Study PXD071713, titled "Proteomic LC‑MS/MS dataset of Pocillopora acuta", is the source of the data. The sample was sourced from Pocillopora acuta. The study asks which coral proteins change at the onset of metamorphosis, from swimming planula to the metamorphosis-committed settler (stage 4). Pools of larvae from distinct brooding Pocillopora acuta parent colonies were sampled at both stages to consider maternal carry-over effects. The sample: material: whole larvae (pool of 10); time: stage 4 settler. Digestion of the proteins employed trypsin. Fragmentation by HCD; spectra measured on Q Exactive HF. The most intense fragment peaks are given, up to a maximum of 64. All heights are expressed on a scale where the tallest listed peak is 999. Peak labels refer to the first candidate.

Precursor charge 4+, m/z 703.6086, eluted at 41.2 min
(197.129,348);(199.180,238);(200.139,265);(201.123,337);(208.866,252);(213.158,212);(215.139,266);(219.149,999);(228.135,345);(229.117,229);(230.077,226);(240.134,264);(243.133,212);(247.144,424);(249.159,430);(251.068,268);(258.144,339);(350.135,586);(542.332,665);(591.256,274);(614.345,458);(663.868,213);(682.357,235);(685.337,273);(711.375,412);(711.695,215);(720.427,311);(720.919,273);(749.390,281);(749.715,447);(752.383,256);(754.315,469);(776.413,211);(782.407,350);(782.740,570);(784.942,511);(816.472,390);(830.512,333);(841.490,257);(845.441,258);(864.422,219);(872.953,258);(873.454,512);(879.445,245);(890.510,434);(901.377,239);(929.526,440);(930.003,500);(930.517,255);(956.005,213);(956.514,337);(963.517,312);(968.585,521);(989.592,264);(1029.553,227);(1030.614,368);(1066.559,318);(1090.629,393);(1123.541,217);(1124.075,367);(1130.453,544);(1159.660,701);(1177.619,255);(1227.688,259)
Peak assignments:
mz,ion
542.332,y5
890.510,y8 +GYK
989.592,y9 +V
1090.629,y10 +T
1227.688,y11 +H
614.345,y11^2
663.868,y12^2 +V
720.427,y13^2 +I
784.942,y14^2 +E
841.490,y15^2 +L
956.005,y17^2 +ND
1029.553,y18^2 +F
197.129,b2 +VP
591.256,b5 +FSC(+57.02)
754.315,b6 +Y
901.377,b7 +F
1130.453,b9 +ND
258.144,y2-17
816.472,y7-17
956.514,y17^2+i
Best hit: VPFSC(+57.02)YFNDLEIVHTVGYKPVAQK
Reliability: confident, 99%
Error: -1.7 ppm; Intensity explained: 32%; Stretches of unproven order: V1-P2, F3-C5, N8-D9, G17-K19, P20-K24